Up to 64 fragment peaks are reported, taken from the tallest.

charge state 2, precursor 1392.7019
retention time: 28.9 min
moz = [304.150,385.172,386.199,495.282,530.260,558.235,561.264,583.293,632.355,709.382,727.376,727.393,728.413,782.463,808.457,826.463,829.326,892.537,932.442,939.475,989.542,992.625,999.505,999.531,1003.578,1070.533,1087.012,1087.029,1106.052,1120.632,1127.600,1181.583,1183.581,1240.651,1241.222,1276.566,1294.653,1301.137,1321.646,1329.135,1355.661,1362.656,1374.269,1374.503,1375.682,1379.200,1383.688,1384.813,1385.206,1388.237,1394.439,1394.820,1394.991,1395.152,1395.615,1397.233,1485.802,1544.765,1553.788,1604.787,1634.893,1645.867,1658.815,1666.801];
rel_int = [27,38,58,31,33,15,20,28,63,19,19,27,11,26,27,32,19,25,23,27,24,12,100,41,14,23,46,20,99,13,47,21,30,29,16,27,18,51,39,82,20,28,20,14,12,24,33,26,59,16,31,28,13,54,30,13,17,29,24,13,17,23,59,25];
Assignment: ALSNLIDVYHNYSNIQGNHHALYK (0.90)
Modified residues: none | Chemical formula: C125H186N36O37 | Source protein: Protein S100-A8 (S100a8, P27005) | Protein positions: 8-31 | Organism: Mus musculus | Neutral mass: 2783.389 Da | Order not shown by the fragments: A1-N4, Y12-S13, I15-Q16, G17-A21, L22-K24
Peak assignments:
- y8, 939.475
- y11 +NIQ, 1294.653
- y13 +YS, 1544.765
- y14 +N, 1658.815
- y18++, 1087.012
- b4, 386.199
- b7 +LID, 727.393
- b8 +V, 826.463
- b9 +Y, 989.542
- b11 +HN, 1240.651
- b14 +YSN, 1604.787
- b21++, 1181.583
- b7-H2O, 709.382
- b8-H2O, 808.457
- precursor-H2O++, 1383.688

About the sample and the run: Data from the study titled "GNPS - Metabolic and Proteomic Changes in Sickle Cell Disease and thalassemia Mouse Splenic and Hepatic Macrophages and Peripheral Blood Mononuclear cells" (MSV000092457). The material is from Mus musculus. Experimental condition: material: spleen macrophages; health: beta-thalassemia; genotype: Hbbth3/+ (heterozygous beta1/beta2 globin deletion). Enzyme used for proteolysis: trypsin. Tandem mass spectra were obtained on timsTOF Pro 2.